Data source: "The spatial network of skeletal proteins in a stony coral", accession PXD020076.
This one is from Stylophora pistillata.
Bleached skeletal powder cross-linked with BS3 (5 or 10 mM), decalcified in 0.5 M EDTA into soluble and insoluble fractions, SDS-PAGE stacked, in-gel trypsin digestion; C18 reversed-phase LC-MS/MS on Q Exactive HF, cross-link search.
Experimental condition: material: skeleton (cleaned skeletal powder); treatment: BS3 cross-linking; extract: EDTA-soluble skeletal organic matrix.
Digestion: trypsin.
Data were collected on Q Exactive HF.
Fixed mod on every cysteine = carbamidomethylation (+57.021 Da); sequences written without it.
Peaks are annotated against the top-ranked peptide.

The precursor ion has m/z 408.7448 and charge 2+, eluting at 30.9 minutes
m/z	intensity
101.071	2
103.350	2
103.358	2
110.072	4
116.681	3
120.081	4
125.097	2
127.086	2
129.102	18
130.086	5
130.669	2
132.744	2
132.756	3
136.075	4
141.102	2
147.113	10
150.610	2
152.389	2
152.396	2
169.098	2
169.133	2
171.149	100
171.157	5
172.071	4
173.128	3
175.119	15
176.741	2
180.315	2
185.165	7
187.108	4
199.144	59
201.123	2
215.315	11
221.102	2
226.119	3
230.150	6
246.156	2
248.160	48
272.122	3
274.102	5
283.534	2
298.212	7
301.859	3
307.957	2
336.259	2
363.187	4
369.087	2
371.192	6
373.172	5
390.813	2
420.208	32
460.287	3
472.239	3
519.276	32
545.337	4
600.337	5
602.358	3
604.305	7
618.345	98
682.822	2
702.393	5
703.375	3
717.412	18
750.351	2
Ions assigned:
147.11 → y1
248.16 → y2
363.19 → y3
420.21 → y4
519.28 → y5
618.35 → y6
717.41 → y7
199.14 → b2
298.21 → b3
129.10 → y1-18
130.09 → y1-17
230.15 → y2-18
600.34 → y6-18
171.15 → a2
272.12 → internal VGD
274.10 → internal GDT
371.19 → internal VVGD
373.17 → internal VGDT
Match: VVVVGDTK (99%)
Molecular formula: C36H65N9O12; Calculated monoisotopic mass: 815.4753 Da; Cleavages seen: 7 of 7; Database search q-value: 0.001; Order taken from the database: none